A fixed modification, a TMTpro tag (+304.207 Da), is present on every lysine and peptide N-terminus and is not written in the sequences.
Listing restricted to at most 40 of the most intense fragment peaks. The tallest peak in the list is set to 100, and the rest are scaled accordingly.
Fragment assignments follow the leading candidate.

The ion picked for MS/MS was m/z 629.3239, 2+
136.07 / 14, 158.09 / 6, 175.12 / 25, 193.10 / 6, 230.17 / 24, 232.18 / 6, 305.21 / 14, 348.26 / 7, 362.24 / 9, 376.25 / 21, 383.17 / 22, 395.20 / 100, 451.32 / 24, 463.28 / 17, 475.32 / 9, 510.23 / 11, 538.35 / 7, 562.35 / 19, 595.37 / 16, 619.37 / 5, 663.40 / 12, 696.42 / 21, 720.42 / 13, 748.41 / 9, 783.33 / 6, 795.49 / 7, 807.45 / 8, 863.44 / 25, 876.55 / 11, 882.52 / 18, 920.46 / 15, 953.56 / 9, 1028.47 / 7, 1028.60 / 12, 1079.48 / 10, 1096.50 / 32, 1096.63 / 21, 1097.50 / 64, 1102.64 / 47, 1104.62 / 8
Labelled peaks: [(175.12, "y1"), (395.20, "y3"), (510.23, "y4"), (783.33, "y7"), (362.24, "b1"), (475.32, "b2"), (562.35, "b3"), (619.37, "b4"), (748.41, "b5"), (863.44, "b6"), (920.46, "b7"), (158.09, "y1-NH3"), (720.42, "a5"), (136.07, "Y immonium"), (305.21, "intact tag")]
Sequence: GISGEDGYR - 99%
Mods: only the fixed ones; Calculated monoisotopic mass: 1256.6322 Da; Precursor error: +0.9 ppm; Intensity explained: 39%; Backbone bonds with an ion: 8 of 8; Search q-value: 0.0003; Protein match: Collagen alpha-3(VI) chain (Col6a3, E9PWQ3); Protein positions: 2050-2058; Residues whose order the peaks leave open: none

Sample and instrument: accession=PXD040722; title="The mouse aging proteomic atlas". In terms of species, the sample is from Mus musculus. The sample: strain: C57BL/6J; genotype: wild type; mixed in run: ages 6, 15, 24 and 30 months. Protease for the digest: trypsin. Acquisition instrument: Orbitrap Fusion Lumos.